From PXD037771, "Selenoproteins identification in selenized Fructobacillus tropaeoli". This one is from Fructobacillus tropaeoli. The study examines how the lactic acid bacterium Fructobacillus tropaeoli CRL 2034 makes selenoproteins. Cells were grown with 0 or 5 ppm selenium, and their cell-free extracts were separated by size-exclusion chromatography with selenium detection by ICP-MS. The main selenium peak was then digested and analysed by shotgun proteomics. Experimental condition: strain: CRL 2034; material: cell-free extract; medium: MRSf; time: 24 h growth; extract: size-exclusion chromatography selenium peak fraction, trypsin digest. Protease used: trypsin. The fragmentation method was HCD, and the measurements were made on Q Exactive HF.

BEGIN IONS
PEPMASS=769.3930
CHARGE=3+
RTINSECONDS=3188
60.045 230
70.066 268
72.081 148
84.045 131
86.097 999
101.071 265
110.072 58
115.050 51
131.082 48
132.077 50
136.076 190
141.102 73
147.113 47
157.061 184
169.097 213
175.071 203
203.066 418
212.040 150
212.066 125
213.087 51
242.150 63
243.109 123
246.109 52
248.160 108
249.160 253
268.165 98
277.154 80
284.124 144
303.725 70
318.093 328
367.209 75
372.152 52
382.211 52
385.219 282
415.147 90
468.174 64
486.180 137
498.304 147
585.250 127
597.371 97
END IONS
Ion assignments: y1 (147.113); y2 (248.160); y3 (385.219); y4 (498.304); y5 (597.371); b2 (203.066); b3 (318.093); b4 (415.147); b5 (486.180); b6 (585.250); y3-H2O (367.209); b5-H2O (468.174); a1 (60.045); a2 (175.071); internal-PA-CO (141.102); internal-PA (169.097); internal-DP (213.087); internal-IQ (242.150); internal-NQ (243.109); internal-PAV (268.165); internal-DPA (284.124); internal-NQE (372.152); internal-PAVN (382.211); imm P (70.066); imm V (72.081); imm E-H2O (84.045); imm L/I (86.097); imm Q (101.071); imm H (110.072)
Candidates:
#1 SDDPAVNQEDIQLGNLVIHTK	very strong
Formula: C98H160N28O36
Precursor error: +0.9 ppm
Explained intensity: 80%
Cleavages seen: 10 of 20
Source protein: Transcriptional regulatory protein WalR (FTRO_0080290, A0A3F3HB24)
Residues: 125-145
Neutral mass: 2305.157 Da
Stretches of unproven order: S1-D2, N7-L16